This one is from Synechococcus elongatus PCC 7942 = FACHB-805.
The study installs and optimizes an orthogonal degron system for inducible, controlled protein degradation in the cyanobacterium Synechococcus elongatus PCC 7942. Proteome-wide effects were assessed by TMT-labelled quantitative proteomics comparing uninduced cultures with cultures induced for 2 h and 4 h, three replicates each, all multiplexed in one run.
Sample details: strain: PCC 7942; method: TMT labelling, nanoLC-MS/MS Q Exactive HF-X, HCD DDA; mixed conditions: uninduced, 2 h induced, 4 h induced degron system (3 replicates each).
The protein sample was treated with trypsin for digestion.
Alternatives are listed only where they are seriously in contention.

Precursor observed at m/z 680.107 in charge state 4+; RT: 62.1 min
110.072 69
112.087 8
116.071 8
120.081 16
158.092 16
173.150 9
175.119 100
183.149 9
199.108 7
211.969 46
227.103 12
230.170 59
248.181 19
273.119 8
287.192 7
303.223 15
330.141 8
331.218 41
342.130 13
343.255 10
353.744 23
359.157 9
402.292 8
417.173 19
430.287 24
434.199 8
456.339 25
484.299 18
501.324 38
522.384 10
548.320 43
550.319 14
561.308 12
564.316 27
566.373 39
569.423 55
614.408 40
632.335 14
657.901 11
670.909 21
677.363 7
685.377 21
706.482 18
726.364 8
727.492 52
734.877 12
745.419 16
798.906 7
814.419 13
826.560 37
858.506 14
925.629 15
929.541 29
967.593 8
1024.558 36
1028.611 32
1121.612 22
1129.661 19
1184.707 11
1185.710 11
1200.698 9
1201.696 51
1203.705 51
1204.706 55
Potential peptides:
1) [TMT6plex]-LLLHFNC[Carbamidomethyl]PEDQPPIEHPYLR (very strong, 99%)
Calculated mass: 2716.3998 Da; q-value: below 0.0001; Species: Synechococcus elongatus; Neutral mass: 2716.399 Da
Fragment annotation: y1+ +R = 175.12, y4+ +PYL = 548.32, y5+ +H = 685.38, y6+ +E = 814.42, y8+ +PI = 1024.56, y9+ +P = 1121.61, y9++ = 561.31, b1+ +[TMT6plex]-L = 343.26, b2+ +L = 456.34, b3+ +L = 569.42, b4+ +H = 706.48, b4++ = 353.74, b6+ +FN = 967.59, b6++ = 484.30, b7++ +C[Carbamidomethyl] = 564.32, b9++ +PE = 677.36, b10++ +D = 734.88, b11++ +Q = 798.91, y1-NH3+ = 158.09, b10-NH3++ = 726.36, internal PED = 342.13, imm H = 110.07, imm R-NH3 = 112.09, imm F = 120.08, whole tag = 230.17
Likely also present: [TMT6plex]-TVALLVVSGDR, charge 2, m/z 679.91; its peaks: b2+ = 430.29, y4+ = 434.20, b3+ = 501.32, b4+ = 614.41, y6+ = 632.34, b5+ = 727.49, y7+ = 745.42, b6+ = 826.56, y8+ = 858.51, b7+ = 925.63, y9+ = 929.54, y10+ = 1028.61, b10+ = 1184.71